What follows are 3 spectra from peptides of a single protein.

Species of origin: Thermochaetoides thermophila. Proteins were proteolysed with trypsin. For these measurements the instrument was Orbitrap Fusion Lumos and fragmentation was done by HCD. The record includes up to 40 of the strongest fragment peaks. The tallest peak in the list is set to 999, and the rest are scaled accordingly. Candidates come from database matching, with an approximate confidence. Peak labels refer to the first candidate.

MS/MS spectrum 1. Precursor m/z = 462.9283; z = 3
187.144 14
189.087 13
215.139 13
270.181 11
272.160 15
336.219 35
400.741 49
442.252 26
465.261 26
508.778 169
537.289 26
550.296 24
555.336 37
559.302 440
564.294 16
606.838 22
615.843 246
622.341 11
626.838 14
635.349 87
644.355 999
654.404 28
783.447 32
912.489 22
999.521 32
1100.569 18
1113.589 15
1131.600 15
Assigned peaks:
m/z 336.219: y5 2+
m/z 400.741: y6 2+ +E
m/z 465.261: y7 2+ +E
m/z 508.778: y8 2+ +S
m/z 559.302: y9 2+ +T
m/z 615.843: y10 2+ +L
m/z 644.355: y11 2+ +G
m/z 270.181: b3 +VGL
m/z 606.838: b11 2+
m/z 442.252: y3-NH3
m/z 555.336: y4-NH3
m/z 654.404: y5-NH3
m/z 783.447: y6-NH3
m/z 912.489: y7-NH3
m/z 999.521: y8-NH3
m/z 1100.569: y9-NH3
m/z 550.296: y9-H2O 2+
m/z 635.349: y11-H2O 2+
m/z 187.144: internal-LT-CO
m/z 189.087: internal-TS
m/z 215.139: internal-LT
m/z 272.160: internal-GLT
ID: VGLTSEEVIQRR (confident, 99%)

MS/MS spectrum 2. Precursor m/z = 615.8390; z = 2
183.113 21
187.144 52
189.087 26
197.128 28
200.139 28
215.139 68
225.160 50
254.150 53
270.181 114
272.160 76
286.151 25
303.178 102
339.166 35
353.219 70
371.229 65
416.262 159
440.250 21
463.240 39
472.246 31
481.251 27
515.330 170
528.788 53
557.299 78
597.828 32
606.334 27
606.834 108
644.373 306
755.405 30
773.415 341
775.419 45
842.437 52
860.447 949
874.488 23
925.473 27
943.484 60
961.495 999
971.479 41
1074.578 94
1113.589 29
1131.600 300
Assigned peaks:
m/z 303.178: y2 +QR
m/z 416.262: y3 +I
m/z 515.330: y4 +V
m/z 644.373: y5 +E
m/z 773.415: y6 +E
m/z 860.447: y7 +S
m/z 961.495: y8 +T
m/z 481.251: y8 2+
m/z 1074.578: y9 +L
m/z 1131.600: y10 +G
m/z 270.181: b3 +VGL
m/z 371.229: b4 +T
m/z 286.151: y2-NH3
m/z 755.405: y6-H2O
m/z 842.437: y7-H2O
m/z 943.484: y8-H2O
m/z 472.246: y8-H2O 2+
m/z 528.788: y9-H2O 2+
m/z 1113.589: y10-H2O
m/z 557.299: y10-H2O 2+
m/z 353.219: b4-H2O
m/z 440.250: b5-H2O
m/z 606.834: parent-H2O 2+
m/z 187.144: internal-LT-CO
m/z 189.087: internal-TS
m/z 197.128: internal-LT-H2O
m/z 215.139: internal-LT
m/z 254.150: internal-GLT-H2O
m/z 272.160: internal-GLT
ID: VGLTSEEVIQR (confident, 99%)

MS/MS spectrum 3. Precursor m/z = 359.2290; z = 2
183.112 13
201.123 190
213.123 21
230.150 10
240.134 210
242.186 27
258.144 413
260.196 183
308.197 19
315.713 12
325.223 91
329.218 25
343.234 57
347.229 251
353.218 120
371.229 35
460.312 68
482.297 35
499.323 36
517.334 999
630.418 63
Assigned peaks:
m/z 260.196: y2 +IK
m/z 347.229: y3 +S
m/z 460.312: y4 +L
m/z 517.334: y5 +G
m/z 630.418: y6 +L
m/z 315.713: y6 2+
m/z 201.123: b2 +SL
m/z 258.144: b3 +G
m/z 371.229: b4 +L
m/z 242.186: y2-H2O
m/z 329.218: y3-H2O
m/z 499.323: y5-H2O
m/z 183.112: b2-H2O
m/z 240.134: b3-H2O
m/z 353.218: b4-H2O
m/z 230.150: a3
m/z 343.234: a4
ID: SLGLSIK (confident, 99%)

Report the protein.
Plasma membrane ATPase (CTHT_0008510, G0S027, Chaetomium thermophilum).

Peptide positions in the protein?
VGLTSEEVIQR (83-93), VGLTSEEVIQRR (83-94), SLGLSIK (546-552).

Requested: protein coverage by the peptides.
2%, that is 19 of 917 residues.